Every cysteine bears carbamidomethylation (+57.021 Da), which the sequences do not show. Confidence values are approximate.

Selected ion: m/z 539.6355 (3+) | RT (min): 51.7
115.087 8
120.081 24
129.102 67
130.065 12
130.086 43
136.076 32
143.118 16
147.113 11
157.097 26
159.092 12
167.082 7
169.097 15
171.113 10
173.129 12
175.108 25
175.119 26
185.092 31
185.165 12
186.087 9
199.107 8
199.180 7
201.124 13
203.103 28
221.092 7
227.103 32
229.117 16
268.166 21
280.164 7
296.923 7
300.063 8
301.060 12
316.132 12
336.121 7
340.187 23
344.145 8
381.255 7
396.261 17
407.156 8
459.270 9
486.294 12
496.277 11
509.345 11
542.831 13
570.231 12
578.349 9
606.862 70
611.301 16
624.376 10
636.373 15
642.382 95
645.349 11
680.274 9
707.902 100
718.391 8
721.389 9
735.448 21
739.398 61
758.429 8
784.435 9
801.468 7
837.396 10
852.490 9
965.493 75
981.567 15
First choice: TTMAGALAVALATGGRR
Conf.: 0.99
Mods: none
Chemical formula: C67H121N23O21S
Mass error: +1.1 ppm
Explained intensity: 35%
Cleavages seen: 9 of 16
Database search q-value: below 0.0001
Protein: Ion-transporting ATPase (FRAAL6550, Q0RBL1)
Fragment matches: y1 +R at 175.119 | y8 at 801.468 | y10++ +AV at 486.294 | y11++ +L at 542.831 | y12++ +A at 578.349 | y13++ +G at 606.862 | y14++ +A at 642.382 | y15++ +M at 707.902 | y16++ +T at 758.429 | b2 +TT at 203.103 | y8-NH3 at 784.435 | b2-H2O at 185.092 | b3-H2O at 316.132 | a2 at 175.108

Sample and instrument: The sample originates from Frankia alni ACN14a. Recorded for this sample: strain: ACN14a. Digestion protease: trypsin. The spectra were recorded on Q Exactive.